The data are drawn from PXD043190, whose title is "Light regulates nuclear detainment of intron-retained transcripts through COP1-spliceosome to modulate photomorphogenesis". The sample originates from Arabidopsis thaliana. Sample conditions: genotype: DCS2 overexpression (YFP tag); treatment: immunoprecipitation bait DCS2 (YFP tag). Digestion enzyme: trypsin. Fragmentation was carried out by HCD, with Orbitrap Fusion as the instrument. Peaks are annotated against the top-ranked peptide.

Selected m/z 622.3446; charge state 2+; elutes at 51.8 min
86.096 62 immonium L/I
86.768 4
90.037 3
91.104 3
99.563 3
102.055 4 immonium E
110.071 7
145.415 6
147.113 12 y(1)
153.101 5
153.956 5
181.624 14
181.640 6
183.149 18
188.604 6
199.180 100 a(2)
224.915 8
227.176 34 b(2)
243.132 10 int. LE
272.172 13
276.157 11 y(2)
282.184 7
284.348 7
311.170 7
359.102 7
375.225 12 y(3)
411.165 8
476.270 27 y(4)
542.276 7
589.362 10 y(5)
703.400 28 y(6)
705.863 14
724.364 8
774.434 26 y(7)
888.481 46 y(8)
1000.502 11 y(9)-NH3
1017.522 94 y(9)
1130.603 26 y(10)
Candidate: ILENANLTVEK (99%)
Error: -5.9 ppm | Backbone bonds with an ion: 10 of 10 | Precursor neutral mass: 1242.675 Da